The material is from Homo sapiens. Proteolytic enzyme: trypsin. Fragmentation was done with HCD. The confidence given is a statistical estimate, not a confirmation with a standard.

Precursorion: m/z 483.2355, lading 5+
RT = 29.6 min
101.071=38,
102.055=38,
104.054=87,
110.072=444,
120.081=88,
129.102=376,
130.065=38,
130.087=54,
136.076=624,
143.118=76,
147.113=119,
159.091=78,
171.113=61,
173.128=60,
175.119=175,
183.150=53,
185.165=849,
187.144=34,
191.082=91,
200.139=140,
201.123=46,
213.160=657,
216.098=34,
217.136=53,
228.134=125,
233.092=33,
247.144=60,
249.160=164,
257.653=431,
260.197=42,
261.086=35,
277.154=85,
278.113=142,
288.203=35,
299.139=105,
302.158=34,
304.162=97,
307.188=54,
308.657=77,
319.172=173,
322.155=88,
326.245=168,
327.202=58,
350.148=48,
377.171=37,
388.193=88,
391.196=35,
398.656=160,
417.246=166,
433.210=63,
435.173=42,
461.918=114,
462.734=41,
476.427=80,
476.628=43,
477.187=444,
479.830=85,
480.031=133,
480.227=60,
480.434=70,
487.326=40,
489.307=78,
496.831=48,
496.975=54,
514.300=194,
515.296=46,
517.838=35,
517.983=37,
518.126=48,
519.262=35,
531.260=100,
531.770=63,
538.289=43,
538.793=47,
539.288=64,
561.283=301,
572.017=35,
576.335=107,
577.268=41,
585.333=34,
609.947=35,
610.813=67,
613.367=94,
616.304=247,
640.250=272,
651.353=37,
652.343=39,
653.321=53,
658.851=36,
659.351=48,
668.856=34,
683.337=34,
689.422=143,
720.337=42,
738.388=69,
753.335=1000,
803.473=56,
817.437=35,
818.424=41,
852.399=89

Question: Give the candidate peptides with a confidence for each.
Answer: KYYIDHNTNTTHWSHPLER, 0.99

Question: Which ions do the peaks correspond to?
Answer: {"175.12": "y1", "304.16": "y2", "417.25": "y3", "514.30": "y4", "257.65": "y4++", "651.35": "y5", "738.39": "y6", "462.73": "y7++", "531.26": "y8++", "388.19": "y9+++", "577.27": "y14+++", "653.32": "y16+++", "683.34": "b5", "479.83": "precursor-NH3^5", "102.06": "E immonium", "110.07": "H immonium", "136.08": "Y immonium", "159.09": "W immonium", "480.03": "precursor-NH3^5 isotope"}